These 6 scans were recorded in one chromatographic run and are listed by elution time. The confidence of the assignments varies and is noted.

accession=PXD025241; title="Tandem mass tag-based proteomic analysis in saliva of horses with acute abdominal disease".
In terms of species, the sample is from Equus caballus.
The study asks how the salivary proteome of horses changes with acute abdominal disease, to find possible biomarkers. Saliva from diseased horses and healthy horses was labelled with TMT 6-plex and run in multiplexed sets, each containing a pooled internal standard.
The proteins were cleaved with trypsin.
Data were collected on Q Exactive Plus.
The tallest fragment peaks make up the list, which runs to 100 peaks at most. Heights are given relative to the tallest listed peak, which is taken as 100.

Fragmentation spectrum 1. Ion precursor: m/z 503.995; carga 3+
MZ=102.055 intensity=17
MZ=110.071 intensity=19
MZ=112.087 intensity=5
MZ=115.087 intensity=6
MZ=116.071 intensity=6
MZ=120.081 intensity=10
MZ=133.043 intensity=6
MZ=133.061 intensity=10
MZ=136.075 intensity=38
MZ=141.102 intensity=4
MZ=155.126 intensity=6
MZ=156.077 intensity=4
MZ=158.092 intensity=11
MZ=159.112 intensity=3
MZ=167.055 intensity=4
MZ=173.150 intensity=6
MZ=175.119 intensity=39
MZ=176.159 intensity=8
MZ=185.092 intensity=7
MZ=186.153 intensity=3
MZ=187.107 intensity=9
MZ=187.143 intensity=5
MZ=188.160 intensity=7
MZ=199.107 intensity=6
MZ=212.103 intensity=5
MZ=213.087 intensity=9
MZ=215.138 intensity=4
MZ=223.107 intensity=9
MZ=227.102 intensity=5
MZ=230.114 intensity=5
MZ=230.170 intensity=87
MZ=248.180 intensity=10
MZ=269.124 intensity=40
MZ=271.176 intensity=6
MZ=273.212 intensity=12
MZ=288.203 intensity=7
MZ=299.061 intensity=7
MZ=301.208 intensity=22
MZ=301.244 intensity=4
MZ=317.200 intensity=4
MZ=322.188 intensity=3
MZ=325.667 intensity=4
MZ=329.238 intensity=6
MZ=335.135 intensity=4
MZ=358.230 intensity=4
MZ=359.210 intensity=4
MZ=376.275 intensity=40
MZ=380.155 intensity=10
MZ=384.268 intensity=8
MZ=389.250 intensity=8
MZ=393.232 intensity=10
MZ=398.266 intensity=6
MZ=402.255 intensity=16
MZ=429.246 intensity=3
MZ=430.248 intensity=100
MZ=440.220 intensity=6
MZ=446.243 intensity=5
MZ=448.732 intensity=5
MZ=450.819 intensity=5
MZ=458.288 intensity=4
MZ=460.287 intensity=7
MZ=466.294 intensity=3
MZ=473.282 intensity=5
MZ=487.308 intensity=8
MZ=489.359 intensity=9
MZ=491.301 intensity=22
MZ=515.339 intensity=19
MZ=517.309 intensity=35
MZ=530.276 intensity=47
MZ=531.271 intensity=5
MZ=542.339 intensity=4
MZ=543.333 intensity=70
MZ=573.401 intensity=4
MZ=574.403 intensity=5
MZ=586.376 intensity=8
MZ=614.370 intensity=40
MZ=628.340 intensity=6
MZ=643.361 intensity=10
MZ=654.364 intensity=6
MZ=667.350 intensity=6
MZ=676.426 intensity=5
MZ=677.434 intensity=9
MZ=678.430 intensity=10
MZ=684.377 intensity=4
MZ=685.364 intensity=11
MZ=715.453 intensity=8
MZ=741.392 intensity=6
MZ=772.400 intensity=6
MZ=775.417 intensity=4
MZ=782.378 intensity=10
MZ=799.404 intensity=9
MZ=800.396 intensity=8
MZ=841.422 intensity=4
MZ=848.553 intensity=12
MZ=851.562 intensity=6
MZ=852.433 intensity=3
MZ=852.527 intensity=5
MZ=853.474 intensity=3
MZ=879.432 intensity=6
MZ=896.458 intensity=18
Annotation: 102.055 [imm E] | 110.071 [imm H] | 230.170 [cleaved tag] | 273.212 [a1] | 301.208 [b1] | 358.230 [y4++] | 376.275 [y1] | 398.266 [b3++] | 489.359 [y2] | 715.453 [y4]
Best candidate: [TMT6plex]-AK[TMT6plex]HPELK[TMT6plex] [low, 60%]; or another sequence or form [low, 40%]
Precursor neutral mass: 1508.963 Da

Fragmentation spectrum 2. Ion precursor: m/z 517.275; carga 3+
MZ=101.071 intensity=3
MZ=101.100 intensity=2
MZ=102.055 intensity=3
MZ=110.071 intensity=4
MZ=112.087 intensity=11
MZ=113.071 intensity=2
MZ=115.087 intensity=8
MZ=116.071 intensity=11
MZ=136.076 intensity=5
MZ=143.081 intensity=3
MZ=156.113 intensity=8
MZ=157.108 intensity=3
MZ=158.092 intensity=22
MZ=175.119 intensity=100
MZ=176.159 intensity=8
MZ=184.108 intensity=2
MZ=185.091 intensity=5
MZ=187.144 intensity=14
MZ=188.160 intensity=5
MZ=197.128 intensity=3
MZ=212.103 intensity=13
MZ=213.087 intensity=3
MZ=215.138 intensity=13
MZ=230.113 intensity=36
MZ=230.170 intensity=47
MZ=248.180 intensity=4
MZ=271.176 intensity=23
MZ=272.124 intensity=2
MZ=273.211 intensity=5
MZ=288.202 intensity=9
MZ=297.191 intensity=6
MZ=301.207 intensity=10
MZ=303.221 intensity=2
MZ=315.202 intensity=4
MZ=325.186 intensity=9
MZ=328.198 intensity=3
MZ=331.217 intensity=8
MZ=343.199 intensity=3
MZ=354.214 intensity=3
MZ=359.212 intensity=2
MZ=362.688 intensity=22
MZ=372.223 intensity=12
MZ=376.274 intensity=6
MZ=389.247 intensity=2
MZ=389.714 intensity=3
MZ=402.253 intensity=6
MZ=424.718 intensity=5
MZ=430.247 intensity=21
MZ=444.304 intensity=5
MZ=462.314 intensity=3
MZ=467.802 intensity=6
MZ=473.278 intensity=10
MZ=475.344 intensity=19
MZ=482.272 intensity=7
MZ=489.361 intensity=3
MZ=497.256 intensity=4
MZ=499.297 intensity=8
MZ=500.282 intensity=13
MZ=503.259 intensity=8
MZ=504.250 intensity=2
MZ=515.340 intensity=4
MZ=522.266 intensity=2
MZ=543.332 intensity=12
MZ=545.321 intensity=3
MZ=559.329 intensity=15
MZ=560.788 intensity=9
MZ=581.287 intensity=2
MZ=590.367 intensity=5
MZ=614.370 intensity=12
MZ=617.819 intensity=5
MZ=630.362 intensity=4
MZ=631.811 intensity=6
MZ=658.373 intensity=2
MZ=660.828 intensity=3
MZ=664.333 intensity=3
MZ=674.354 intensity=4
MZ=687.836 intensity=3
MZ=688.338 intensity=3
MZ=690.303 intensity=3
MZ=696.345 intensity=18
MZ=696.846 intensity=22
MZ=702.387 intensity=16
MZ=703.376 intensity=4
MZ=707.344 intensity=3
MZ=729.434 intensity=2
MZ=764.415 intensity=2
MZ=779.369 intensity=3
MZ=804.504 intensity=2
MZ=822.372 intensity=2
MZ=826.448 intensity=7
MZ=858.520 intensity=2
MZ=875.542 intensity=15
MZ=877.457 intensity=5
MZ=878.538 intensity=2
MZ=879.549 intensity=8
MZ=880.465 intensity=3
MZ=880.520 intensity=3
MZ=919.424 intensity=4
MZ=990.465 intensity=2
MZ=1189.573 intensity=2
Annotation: no ion series assigned
Best candidate: unassigned
Precursor neutral mass: 1548.803 Da

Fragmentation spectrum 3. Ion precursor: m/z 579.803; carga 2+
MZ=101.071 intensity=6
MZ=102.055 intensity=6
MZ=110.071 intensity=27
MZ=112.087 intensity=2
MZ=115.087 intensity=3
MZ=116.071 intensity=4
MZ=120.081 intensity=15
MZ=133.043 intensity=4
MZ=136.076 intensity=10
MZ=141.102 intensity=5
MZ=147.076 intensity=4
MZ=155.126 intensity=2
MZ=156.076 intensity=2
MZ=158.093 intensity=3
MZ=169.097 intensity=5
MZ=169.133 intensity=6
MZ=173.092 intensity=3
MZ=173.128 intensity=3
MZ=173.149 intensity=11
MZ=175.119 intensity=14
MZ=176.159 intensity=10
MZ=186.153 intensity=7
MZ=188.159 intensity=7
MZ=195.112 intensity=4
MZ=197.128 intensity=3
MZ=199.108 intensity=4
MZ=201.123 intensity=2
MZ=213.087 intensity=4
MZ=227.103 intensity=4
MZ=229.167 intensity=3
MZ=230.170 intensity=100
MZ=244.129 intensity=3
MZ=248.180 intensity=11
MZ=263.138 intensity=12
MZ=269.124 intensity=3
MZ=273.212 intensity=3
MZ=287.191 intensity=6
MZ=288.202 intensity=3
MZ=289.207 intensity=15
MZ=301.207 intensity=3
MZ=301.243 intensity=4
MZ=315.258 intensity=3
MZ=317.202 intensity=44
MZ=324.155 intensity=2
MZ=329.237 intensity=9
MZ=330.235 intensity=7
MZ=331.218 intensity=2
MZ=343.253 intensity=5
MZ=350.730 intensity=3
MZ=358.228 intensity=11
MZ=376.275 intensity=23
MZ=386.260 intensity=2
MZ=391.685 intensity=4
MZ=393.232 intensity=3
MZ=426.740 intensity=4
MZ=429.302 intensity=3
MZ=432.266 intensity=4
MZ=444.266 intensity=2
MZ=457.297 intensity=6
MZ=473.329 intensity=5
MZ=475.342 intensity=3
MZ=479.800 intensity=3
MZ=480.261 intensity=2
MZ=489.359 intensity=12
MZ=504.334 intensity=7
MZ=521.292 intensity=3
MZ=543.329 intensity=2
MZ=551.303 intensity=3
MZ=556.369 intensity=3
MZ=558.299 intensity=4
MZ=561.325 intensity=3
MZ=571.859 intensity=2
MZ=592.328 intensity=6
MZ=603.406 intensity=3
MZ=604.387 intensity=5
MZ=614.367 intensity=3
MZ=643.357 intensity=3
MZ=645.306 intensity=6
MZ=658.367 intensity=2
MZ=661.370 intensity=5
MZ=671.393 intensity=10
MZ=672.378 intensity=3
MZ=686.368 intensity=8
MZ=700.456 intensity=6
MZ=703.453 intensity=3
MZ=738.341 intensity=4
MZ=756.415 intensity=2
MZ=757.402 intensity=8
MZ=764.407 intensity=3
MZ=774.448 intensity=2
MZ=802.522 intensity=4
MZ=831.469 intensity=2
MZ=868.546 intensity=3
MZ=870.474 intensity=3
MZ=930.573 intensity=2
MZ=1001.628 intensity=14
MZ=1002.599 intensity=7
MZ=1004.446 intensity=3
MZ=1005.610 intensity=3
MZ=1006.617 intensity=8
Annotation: no ion series assigned
Best candidate: unassigned
Precursor neutral mass: 1157.591 Da

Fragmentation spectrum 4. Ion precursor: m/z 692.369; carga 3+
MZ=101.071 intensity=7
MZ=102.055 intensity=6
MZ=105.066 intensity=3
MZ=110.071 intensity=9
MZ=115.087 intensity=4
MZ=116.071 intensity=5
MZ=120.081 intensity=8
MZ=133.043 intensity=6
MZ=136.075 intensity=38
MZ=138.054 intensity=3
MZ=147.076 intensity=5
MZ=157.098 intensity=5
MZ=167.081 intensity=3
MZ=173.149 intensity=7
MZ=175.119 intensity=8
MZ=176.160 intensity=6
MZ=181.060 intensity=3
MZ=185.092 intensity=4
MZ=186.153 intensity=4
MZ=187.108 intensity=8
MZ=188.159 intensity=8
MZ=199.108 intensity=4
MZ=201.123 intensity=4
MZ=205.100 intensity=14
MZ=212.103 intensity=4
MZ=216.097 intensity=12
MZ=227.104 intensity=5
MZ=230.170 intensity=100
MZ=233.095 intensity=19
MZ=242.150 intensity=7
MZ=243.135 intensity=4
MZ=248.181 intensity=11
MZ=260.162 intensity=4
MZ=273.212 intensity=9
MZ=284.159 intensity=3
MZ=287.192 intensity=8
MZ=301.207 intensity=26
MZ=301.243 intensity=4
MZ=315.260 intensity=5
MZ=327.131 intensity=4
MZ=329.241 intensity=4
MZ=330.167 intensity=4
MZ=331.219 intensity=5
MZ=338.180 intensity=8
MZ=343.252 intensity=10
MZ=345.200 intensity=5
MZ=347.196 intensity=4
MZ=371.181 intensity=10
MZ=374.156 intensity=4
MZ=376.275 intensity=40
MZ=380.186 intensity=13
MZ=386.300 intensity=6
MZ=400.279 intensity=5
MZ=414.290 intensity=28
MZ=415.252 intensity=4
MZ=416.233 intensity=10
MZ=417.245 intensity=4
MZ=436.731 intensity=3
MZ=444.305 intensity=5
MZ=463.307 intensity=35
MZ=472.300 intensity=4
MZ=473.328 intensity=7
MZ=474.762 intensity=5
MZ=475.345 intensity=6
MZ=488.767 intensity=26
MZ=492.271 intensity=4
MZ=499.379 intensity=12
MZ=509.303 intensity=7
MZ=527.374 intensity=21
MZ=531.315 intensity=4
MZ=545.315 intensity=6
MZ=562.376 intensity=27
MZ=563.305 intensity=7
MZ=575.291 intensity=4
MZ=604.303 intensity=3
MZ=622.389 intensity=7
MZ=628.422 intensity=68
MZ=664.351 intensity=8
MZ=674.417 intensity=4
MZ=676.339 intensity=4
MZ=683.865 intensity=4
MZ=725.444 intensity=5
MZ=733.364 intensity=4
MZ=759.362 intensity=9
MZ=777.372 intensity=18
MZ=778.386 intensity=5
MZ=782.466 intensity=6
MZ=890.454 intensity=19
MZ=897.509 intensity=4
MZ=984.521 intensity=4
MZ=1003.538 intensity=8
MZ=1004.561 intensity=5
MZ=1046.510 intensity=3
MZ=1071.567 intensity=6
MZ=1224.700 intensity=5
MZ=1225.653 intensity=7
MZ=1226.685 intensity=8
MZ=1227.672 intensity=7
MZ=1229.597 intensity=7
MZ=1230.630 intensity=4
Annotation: 101.071 [imm Q] | 133.043 [imm C(cam)] | 136.075 [imm Y] | 230.170 [cleaved tag] | 287.192 [b1] | 376.275 [y1] | 415.252 [b2] | 463.307 [y2] | 562.376 [y3] | 575.291 [b3] | 676.339 [b4] | 725.444 [y4] | 759.362 [b5-H2O] | 777.372 [b5] | 782.466 [y5] | 890.454 [b6] | 984.521 [y7] | 1003.538 [b7] | 1071.567 [y8]
Best candidate: [TMT6plex]-GQC[Carbamidomethyl]TTLISSN[Deamidated]GYVSK[TMT6plex] as its M+1 isotope [high, 90%]
Elemental formula: C83[13C]8H150N20[15N]2O30S; Calculated mass: 2073.0818 Da; Organism: Equus caballus; Precursor neutral mass: 2074.085 Da (M+1 peak)

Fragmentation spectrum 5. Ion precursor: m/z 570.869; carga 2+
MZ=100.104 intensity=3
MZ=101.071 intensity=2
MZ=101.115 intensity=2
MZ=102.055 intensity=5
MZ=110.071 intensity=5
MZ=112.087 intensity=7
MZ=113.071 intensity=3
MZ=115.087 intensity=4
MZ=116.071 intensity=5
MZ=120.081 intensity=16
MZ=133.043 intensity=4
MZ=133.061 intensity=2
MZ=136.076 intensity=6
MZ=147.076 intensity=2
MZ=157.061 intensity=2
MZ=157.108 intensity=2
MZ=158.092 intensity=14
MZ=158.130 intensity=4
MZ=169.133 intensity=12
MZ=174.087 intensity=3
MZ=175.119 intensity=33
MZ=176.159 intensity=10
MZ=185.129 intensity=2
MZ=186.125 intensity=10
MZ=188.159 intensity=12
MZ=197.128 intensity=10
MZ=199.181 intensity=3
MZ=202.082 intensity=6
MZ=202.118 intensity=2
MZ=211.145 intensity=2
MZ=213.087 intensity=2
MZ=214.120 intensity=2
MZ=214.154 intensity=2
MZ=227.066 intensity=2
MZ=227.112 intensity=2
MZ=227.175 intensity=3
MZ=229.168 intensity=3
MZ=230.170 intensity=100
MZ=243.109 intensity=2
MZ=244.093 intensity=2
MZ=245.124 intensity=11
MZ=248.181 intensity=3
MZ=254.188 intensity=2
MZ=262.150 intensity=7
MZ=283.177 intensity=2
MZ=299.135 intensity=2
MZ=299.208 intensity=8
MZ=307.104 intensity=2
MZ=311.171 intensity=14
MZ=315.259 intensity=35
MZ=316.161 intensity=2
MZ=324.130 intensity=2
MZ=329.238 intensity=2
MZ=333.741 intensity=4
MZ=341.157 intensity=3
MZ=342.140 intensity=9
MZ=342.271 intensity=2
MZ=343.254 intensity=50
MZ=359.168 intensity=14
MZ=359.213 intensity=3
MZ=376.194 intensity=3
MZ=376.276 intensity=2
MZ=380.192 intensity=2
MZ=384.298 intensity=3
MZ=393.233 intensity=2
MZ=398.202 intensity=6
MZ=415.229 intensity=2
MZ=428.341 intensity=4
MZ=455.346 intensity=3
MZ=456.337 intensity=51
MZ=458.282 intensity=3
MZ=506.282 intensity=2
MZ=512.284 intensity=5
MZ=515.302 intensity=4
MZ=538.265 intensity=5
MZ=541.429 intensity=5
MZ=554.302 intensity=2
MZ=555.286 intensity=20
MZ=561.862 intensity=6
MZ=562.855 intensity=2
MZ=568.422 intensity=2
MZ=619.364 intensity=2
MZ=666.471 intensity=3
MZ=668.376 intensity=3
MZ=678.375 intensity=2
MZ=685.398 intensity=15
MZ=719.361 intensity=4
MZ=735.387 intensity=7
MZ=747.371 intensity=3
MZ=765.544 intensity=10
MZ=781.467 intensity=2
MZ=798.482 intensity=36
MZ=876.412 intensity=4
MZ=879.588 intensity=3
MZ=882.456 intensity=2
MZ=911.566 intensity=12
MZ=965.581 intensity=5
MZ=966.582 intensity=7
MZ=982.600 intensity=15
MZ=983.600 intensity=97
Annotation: 112.087 [imm R-NH3] | 157.108 [y1-H2O] | 158.092 [y1-NH3] | 175.119 [y1] | 230.170 [cleaved tag] | 245.124 [y2-NH3] | 262.150 [y2] | 311.171 [internal PVN] | 315.259 [a1] | 343.254 [b1] | 359.168 [y3-NH3] | 376.194 [y3] | 398.202 [internal PVNS] | 428.341 [a2] | 456.337 [b2] | 541.429 [a3] | 554.302 [y5-H2O] | 555.286 [y5-NH3] | 561.862 [parent-H2O++] | 666.471 [b4] | 668.376 [y6-NH3] | 685.398 [y6] | 765.544 [b5] | 798.482 [y7] | 879.588 [b6]
Best candidate: [TMT6plex]-IIIPVNSR [very high, 98%]
Elemental formula: C49[13C]4H94N13[15N]O13; Calculated mass: 1139.7229 Da; Precursor neutral mass: 1139.723 Da

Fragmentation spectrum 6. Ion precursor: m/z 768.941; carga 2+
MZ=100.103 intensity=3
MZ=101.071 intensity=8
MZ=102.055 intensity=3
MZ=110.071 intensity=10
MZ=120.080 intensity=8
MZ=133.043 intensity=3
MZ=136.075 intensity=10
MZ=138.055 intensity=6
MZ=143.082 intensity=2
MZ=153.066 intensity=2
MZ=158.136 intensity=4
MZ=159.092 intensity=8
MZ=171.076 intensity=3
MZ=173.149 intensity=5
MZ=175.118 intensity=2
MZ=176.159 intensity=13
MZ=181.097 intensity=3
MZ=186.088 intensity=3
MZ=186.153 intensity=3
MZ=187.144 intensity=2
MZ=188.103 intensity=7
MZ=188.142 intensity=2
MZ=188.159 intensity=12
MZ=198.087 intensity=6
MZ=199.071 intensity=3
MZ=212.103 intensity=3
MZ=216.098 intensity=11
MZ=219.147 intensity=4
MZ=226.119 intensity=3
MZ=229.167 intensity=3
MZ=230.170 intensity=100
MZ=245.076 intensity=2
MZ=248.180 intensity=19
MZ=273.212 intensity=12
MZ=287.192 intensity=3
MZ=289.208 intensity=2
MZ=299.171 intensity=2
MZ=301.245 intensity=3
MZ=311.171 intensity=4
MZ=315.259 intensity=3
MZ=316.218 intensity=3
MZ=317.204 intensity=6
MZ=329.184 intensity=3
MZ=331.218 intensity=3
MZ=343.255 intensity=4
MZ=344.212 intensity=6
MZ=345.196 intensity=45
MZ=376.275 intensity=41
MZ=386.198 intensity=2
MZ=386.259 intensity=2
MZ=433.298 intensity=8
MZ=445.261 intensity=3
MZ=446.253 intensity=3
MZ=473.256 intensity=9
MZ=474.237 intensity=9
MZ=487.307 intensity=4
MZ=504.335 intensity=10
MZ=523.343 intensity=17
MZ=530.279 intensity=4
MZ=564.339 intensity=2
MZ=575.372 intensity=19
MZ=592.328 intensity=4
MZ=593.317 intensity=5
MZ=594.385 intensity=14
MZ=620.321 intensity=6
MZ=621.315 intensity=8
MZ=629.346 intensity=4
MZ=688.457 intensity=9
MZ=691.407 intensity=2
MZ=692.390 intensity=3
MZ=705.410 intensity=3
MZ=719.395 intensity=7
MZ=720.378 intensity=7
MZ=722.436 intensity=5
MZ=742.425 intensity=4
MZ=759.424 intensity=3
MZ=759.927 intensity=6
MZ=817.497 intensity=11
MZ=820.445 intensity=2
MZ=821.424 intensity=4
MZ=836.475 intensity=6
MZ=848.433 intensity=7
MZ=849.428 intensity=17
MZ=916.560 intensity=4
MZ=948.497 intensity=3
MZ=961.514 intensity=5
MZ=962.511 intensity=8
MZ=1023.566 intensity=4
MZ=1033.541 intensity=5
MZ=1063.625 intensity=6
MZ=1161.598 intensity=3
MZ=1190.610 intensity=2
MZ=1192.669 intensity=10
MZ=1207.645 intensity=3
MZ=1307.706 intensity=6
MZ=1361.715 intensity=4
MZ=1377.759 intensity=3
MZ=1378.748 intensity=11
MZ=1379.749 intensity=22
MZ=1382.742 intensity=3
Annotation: 101.071 [imm Q] | 102.055 [imm E] | 120.080 [imm F] | 230.170 [cleaved tag] | 317.204 [a1] | 345.196 [b1] | 376.275 [y1] | 446.253 [a2] | 474.237 [b2] | 487.307 [y2-NH3] | 504.335 [y2] | 575.372 [y3] | 593.317 [a3] | 621.315 [b3] | 688.457 [y4] | 720.378 [b4] | 759.927 [parent-H2O++] | 817.497 [y5] | 821.424 [a5] | 849.428 [b5] | 916.560 [y6] | 962.511 [b6] | 1033.541 [b7] | 1063.625 [y7] | 1161.598 [b8] | 1192.669 [y8]
Best candidate: [TMT6plex]-N[Deamidated]EFVEIAQK[TMT6plex] [very high, 99%]
Elemental formula: C64[13C]8H115N13[15N]2O21; Calculated mass: 1535.8601 Da; Precursor neutral mass: 1535.867 Da